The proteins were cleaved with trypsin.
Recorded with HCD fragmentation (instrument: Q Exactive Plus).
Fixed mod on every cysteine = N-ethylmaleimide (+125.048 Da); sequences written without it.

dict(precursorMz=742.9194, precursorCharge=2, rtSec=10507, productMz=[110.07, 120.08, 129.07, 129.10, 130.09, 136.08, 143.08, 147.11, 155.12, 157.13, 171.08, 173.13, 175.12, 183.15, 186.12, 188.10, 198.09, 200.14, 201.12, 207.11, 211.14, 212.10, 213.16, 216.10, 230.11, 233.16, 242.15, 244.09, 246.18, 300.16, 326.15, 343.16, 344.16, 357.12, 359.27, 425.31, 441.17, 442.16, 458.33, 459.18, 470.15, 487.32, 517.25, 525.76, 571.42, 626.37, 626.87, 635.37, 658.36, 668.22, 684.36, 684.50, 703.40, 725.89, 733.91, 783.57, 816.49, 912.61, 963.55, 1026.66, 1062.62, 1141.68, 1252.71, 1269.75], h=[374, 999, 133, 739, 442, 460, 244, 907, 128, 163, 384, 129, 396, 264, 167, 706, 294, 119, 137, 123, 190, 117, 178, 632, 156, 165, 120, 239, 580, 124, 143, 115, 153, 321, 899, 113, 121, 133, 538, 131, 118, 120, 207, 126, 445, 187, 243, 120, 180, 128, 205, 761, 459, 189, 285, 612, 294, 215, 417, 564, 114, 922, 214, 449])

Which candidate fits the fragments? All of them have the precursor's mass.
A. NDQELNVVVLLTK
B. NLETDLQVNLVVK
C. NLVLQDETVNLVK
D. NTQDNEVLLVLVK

Answer: D
Count of matched b and y ions: 1 for A, 3 for B, 3 for C and 15 for D.

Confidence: 99%
Peak labels: [(1141.68, "y10"), (147.11, "y1"), (359.27, "y3"), (684.50, "y6"), (129.10, "y1-18"), (188.10, "a2"), (216.10, "b2"), (783.57, "y7"), (246.18, "y2"), (1026.66, "y9"), (458.33, "y4"), (1269.75, "y11"), (571.42, "y5"), (130.09, "y1-17"), (198.09, "b2-18"), (733.91, "precursor-18(2+)"), (626.87, "y11-18(2+) isotope"), (244.09, "internal QD"), (912.61, "y8"), (1252.71, "y11-17"), (626.37, "y11-18(2+)"), (213.16, "internal VL"), (230.11, "internal TQ"), (344.16, "b3"), (326.15, "b3-18"), (442.16, "b4-17"), (459.18, "b4"), (441.17, "b4-18"), (635.37, "y11(2+)"), (212.10, "internal TQ-18"), (343.16, "internal NEV"), (425.31, "internal VLLV")]